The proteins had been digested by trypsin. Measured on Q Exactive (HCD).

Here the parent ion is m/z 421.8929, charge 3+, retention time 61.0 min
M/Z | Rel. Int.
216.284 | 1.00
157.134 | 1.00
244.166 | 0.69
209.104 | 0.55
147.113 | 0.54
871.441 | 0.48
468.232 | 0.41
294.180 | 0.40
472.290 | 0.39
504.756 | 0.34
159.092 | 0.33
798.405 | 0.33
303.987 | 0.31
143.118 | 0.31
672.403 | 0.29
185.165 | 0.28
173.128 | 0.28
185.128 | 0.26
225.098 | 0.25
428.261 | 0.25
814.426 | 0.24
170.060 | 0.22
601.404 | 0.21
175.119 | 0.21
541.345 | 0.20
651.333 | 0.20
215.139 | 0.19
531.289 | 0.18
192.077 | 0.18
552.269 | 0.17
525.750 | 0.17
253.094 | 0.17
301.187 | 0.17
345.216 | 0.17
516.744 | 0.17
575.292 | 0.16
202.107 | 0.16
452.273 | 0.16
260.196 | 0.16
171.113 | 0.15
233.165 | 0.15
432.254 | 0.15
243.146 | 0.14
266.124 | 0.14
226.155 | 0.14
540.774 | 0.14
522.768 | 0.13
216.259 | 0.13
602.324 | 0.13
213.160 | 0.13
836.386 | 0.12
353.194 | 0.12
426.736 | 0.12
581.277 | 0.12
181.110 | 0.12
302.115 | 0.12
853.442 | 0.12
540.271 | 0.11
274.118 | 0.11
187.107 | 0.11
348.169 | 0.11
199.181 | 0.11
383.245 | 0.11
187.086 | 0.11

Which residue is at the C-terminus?
K = lysine.

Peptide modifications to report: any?
No modification to report.

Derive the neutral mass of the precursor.
A neutral mass of 1262.657 Da follows from (m/z − 1.00728) × 3.

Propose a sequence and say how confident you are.
ALAHGPWWTPK (confident)

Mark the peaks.
147.113 -> y1; 157.134 -> a2; 159.092 -> imm(W); 185.128 -> b2; 226.155 -> y2-H2O; 244.166 -> y2; 266.124 -> internal AHG; 345.216 -> y3; 504.756 -> y8++; 531.289 -> y4; 540.271 -> y9++; 540.774 -> y9++ iso1; 814.426 -> y6; 853.442 -> y7-H2O; 871.441 -> y7

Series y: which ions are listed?
y1, y2, y3, y4, y6, y7, y8 and y9.

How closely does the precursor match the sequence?
Referenced to the computed m/z of 421.8926, the error is +0.7 ppm.

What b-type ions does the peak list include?
b2.

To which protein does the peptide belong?
1-phosphatidylinositol 4,5-bisphosphate phosphodiesterase delta-1 (PLCD1, P10895), residues 619 to 629.